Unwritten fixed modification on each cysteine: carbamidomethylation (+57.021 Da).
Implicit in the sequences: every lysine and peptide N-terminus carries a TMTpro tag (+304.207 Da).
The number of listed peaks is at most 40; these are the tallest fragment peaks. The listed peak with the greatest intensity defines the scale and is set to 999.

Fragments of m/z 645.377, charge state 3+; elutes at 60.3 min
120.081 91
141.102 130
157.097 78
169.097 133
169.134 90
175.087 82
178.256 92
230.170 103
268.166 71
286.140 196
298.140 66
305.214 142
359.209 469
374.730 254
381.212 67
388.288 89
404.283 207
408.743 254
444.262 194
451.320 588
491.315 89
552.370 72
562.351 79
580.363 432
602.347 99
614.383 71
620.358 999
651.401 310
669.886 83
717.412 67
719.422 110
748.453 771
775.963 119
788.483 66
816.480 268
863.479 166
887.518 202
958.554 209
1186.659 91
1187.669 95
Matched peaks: 451.320 [y1], 580.363 [y2], 651.401 [y3], 748.453 [y4], 374.730 [y4²⁺], 863.479 [y5], 404.283 [b1], 491.315 [b2], 620.358 [b3], 717.412 [b4], 816.480 [b5], 887.518 [b6], 958.554 [b7], 1186.659 [b9], 562.351 [y2-H2O], 602.347 [b3-H2O], 788.483 [a5], 141.102 [internal PA-CO], 169.097 [internal PA], 268.166 [internal PVA], 298.140 [internal PAE], 305.214 [whole tag], 1187.669 [b9 M+1]
First choice: VSEPVAALDPAEK, probability 0.99
Modifications: only the fixed ones
Calculated monoisotopic mass: 1933.1017 Da
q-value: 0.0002
Source protein: Myomesin-1 (Myom1, Q62234)
Position in protein: 578-590
Protein's organism: Mus musculus
Residues whose order the peaks leave open: none

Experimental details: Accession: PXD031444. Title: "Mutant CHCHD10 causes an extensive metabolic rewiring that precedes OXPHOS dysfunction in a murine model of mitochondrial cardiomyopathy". The analysed material came from Mus musculus. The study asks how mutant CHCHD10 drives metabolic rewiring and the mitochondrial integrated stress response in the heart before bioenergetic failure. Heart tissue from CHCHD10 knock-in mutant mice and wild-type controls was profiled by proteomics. Heart tissue was minced, homogenized and lysed in 9 M urea, 50 mM Tris pH 8 with phosphatase and protease inhibitors. LC-MS/MS was run on an Orbitrap Fusion Lumos. Experimental condition: material: heart. The digestion used trypsin. The peptide ions were fragmented by HCD; the mass spectrometer was Orbitrap Fusion Lumos.